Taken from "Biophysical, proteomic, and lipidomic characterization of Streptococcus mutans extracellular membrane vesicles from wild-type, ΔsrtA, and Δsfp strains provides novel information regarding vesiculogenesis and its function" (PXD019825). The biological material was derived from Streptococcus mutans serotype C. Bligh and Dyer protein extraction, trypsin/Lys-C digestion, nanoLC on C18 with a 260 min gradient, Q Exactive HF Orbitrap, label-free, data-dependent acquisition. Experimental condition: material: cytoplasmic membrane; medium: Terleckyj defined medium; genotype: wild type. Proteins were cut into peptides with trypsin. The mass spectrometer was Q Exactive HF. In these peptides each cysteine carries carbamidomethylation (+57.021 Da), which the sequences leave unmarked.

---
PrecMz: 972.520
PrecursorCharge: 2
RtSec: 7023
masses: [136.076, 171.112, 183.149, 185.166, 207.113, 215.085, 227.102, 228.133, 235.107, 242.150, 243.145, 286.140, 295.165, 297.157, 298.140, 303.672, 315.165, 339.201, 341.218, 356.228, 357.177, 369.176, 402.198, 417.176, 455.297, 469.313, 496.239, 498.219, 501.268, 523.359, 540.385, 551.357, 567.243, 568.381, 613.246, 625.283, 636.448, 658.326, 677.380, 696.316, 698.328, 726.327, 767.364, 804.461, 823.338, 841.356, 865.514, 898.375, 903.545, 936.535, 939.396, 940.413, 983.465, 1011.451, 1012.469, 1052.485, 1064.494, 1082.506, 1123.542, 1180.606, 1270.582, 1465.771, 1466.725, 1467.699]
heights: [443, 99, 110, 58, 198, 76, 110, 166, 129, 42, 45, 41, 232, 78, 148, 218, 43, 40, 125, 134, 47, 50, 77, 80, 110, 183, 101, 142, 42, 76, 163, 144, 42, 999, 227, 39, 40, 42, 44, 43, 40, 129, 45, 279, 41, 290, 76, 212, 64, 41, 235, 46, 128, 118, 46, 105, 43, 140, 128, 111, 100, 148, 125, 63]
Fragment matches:
568.381,b5
136.076,Y immonium
295.165,y2
613.246,internal PEAAED
469.313,b4
540.385,a5
298.140,internal PEA
551.357,b5-NH3
498.219,internal PEAAE
356.228,b3
341.218,internal NIL
1180.606,b11
865.514,b8
369.176,internal PEAA
357.177,internal DGLA
243.145,b2
242.150,internal GLA
286.140,internal LDG
339.201,b3-NH3
Leading candidate: KNILVPEAAEDLDGLAYL, 0.99
Intensity explained: 43%
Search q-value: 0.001
Protein's organism: Streptococcus mutans
Observed mass: 1943.025 Da
Residues the ladder does not order: K1-N2, P6-A8, A9-D11, L12-A16, Y17-L18